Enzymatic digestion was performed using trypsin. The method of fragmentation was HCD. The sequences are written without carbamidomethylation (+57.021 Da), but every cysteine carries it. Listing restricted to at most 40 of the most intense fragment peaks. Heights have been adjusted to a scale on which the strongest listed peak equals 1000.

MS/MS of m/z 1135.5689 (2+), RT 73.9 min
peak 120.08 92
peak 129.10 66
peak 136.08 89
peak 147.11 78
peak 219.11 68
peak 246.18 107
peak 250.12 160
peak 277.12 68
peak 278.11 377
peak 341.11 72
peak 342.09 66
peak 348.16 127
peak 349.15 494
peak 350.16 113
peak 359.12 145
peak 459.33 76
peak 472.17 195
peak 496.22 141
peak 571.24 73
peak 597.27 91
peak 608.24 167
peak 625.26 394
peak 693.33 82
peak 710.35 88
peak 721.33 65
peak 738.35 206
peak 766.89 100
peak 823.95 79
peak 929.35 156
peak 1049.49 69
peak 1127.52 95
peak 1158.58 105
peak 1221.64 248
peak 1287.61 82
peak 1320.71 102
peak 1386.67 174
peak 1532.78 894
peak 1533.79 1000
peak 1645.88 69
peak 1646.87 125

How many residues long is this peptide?
A total of 19 residues.

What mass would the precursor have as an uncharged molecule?
The m/z less the proton mass (1.00728), all multiplied by 2, is 2269.123 Da.

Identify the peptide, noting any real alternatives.
NYAFEIPDVPEKSEYLEVK
Probability: 99%

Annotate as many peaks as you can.
immonium F 120.08
y1-H2O+ 129.10
immonium Y 136.08
y1+ 147.11
int. AF 219.11
y2+ 246.18
a2+ 250.12
int. FE 277.12
b2+ 278.11
int. AFE 348.16
b3+ 349.15
b4+ 496.22
a5+ 597.27
b5-NH3+ 608.24
b5+ 625.26
a6+ 710.35
b6-NH3+ 721.33
b6+ 738.35
y13++ 766.89
b9+ 1049.49
y10+ 1221.64
y11+ 1320.71
b12-NH3+ 1386.67
y13+ 1532.78
y13+ 13C 1533.79
y14+ 1645.88
y14+ 13C 1646.87

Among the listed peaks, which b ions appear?
b2, b3, b4, b5, b6 and b9.